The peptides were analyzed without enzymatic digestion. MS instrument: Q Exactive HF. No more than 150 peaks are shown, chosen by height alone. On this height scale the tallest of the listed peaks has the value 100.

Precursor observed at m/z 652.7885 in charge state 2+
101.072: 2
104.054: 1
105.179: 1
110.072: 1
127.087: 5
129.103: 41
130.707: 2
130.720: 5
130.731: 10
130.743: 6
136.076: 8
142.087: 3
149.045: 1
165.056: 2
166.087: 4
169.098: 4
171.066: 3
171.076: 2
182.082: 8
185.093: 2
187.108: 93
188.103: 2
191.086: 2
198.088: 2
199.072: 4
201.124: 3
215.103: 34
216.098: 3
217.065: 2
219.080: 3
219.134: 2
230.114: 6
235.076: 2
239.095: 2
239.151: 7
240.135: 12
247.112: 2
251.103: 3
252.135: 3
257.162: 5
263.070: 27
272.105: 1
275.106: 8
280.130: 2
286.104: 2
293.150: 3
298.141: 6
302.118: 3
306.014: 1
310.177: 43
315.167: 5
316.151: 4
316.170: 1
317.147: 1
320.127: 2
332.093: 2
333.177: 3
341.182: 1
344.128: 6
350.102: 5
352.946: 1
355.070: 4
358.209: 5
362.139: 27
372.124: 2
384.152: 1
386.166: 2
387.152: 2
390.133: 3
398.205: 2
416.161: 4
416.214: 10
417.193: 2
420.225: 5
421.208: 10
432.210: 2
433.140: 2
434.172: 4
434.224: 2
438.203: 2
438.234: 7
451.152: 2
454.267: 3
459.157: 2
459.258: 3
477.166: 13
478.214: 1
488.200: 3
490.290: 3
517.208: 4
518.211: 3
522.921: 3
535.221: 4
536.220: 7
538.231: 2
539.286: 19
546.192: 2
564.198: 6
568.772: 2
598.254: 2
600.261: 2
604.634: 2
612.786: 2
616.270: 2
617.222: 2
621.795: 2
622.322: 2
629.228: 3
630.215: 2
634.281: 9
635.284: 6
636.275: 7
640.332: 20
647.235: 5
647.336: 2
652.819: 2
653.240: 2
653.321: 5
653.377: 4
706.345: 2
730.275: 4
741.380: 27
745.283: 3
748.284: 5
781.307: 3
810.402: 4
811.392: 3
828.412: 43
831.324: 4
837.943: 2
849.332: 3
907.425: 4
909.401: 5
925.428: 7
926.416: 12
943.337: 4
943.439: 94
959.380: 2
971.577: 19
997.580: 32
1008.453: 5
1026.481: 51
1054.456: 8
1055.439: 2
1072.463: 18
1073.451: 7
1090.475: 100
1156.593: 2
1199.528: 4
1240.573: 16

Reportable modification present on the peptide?
Affirmative: oxidation on M3.

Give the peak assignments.
1090.475 -> y9, 943.439 -> y8, 187.108 -> a2, 1026.481 -> y9-CH4SO, 310.177 -> y2, 828.412 -> y7, 215.103 -> b2, 263.070 -> int. M[Oxidation]D, 362.139 -> b3, 741.380 -> y6, 640.332 -> y5, 539.286 -> y4, 1072.463 -> y9-H2O, 477.166 -> b4, 926.416 -> y8-NH3, 421.208 -> y3-NH3, 182.082 -> y1, 136.076 -> imm Y, 438.234 -> y3, 1073.451 -> y9-NH3, 925.428 -> y8-H2O, 298.141 -> b3-CH4SO, 230.114 -> int. TQ, 344.128 -> b3-H2O, 564.198 -> b5, 647.235 -> b6-H2O, 358.209 -> int. TQK, 420.225 -> y3-H2O, 748.284 -> b7-H2O, 350.102 -> int. M[Oxidation]DS, 257.162 -> int. QK, 810.402 -> y7-H2O, 293.150 -> y2-NH3, 811.392 -> y7-NH3, 849.332 -> b8-H2O, 459.258 -> int. TTQK, 622.322 -> y5-H2O, 101.072 -> imm Q, 459.157 -> b4-H2O, 247.112 -> int. VM[Oxidation], 451.152 -> int. M[Oxidation]DST, 432.210 -> int. TTTQ, 332.093 -> int. M[Oxidation]DS-H2O, 546.192 -> b5-H2O, 235.076 -> int. M[Oxidation]D-CO, 104.054 -> imm M

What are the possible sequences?
DVM[Oxidation]DSTTTQKY
Est. probability: 99%
Not ruled out: none